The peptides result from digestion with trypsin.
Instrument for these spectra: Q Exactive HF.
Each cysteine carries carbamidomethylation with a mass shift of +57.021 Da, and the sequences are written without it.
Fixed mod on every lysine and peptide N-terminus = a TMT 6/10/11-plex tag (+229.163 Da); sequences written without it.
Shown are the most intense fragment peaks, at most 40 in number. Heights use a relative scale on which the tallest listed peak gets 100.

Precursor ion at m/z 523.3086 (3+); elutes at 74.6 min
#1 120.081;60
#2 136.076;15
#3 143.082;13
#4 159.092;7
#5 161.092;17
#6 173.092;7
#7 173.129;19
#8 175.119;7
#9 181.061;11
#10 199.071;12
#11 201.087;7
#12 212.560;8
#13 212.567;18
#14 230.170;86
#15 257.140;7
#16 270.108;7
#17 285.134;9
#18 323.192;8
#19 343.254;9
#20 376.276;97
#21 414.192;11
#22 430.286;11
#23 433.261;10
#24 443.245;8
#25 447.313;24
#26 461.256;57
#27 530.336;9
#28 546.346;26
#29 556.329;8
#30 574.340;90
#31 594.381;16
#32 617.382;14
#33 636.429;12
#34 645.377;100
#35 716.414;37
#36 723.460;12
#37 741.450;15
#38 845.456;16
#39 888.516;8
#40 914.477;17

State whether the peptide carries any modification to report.
No, none to report.

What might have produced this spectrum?
SGSLAAESIFK (firm, 99%)

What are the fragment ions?
imm. F = 120.081 | int. AA = 143.082 | int. AE-CO = 173.092 | int. AE = 201.087 | whole tag = 230.170 | y1 = 376.276 | a3 = 433.261 | b3-H2O = 443.245 | b3 = 461.256 | a4 = 546.346 | b4-H2O = 556.329 | b4 = 574.340 | a5 = 617.382 | y3 = 636.429 | b5 = 645.377 | b6 = 716.414 | y4 = 723.460 | b7 = 845.456 | b8-H2O = 914.477

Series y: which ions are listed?
y1, y3 and y4.

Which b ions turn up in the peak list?
b3, b4, b5, b6 and b7.

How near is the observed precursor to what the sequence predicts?
Calculation gives m/z 523.3080, hence an error of +1.1 ppm.